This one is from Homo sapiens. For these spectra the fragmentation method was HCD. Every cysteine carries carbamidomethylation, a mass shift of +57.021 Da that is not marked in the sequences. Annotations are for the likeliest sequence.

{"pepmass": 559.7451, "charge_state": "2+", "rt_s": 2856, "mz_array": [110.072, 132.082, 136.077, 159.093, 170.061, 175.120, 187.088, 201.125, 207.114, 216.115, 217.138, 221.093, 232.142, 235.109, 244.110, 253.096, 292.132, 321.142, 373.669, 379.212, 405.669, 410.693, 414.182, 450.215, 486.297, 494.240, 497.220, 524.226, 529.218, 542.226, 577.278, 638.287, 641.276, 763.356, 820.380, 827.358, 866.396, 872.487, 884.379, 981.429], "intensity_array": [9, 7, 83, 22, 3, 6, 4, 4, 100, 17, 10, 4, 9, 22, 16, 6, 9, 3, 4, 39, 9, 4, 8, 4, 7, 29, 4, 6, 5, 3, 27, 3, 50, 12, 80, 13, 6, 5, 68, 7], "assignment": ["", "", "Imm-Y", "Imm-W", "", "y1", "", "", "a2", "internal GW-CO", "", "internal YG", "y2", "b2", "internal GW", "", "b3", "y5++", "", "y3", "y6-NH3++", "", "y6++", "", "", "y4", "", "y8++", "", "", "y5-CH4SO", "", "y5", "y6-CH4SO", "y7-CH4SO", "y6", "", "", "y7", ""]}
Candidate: AYGWM[+15.9949]DFGR, near certain
Modifications: oxidation on M5
Formula: C51H67N13O14S
Calculated mass: 1117.4651 Da
Error: +9.4 ppm
Bonds covered: 8 of 8
Source protein: Gastrin (GAST, P01350)
Residues: 86-94